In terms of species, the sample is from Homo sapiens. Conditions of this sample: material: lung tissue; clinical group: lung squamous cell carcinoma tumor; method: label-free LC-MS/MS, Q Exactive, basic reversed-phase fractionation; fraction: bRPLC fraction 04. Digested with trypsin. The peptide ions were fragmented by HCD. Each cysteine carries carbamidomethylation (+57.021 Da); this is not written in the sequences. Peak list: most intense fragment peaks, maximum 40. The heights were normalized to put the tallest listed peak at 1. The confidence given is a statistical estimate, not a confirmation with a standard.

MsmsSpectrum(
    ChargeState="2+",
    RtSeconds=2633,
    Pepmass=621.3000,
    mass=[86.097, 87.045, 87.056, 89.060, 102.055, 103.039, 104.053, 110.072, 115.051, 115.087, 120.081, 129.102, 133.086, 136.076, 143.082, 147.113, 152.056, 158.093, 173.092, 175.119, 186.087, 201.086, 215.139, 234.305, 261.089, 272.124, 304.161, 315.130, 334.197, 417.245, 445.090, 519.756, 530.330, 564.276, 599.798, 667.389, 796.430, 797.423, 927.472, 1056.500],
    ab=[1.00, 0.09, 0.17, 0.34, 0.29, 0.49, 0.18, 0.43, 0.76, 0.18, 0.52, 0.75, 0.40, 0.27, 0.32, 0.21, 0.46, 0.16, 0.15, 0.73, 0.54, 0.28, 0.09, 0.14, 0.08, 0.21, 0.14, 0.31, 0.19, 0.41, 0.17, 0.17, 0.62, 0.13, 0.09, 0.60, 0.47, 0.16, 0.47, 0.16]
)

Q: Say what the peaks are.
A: 175.119 (y1 +R), 304.161 (y2 +E), 417.245 (y3 +L), 530.330 (y4 +L), 667.389 (y5 +H), 334.197 (y5^2+), 796.430 (y6 +E), 927.472 (y7 +M), 564.276 (y9^2+ +AE), 115.051 (b1 +[Carbamyl]-A), 186.087 (b2 +A), 315.130 (b3 +E), 519.756 (y8-H2O^2+), 87.056 (a1), 158.093 (a2), 173.092 (int AE-CO), 201.086 (int AE), 261.089 (int EM), 86.097 (imm L/I), 102.055 (imm E), 104.053 (imm M), 110.072 (imm H)

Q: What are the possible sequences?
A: [Carbamyl]-AAEMEHLLER
Confidence: 0.99

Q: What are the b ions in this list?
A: b1, b2 and b3.